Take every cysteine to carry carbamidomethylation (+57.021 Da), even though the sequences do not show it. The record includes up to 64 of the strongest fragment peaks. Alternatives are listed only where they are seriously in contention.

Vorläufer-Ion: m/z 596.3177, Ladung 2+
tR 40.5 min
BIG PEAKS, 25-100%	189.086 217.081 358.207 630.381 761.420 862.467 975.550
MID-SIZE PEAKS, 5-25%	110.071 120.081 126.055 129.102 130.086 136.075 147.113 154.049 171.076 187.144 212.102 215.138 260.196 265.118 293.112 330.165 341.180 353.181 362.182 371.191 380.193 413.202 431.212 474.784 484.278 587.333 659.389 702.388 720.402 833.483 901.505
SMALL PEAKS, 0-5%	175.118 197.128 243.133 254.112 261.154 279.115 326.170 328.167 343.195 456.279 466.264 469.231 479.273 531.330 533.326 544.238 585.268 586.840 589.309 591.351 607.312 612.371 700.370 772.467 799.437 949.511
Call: SELTMPSSVLK
Estimated confidence: 99%
Alternative assignments: none found
Error: -0.7 ppm
Share of listed intensity explained: 65%
Bond coverage: 7 of 10
Organism: Homo sapiens
Order taken from the database: S1-E2, S7-V9
Fragment matches:
  630.381 y6
  217.081 b2
  862.467 y8
  189.086 a2
  761.420 y7
  975.550 y9
  215.138 int LT
  413.202 b4-H2O
  129.102 y1-H2O
  330.165 b3
  371.191 int PSSV
  431.212 b4
  147.113 y1
  484.278 int PSSVL
  260.196 y2
  130.086 y1-NH3
  187.144 int LT-CO
  197.128 int LT-H2O
  243.133 int EL
  544.238 b5-H2O
  612.371 y6-H2O
  479.273 y9-H2O++
  533.326 y5

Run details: Organism(s): Homo sapiens. The spectra were recorded with HCD fragmentation.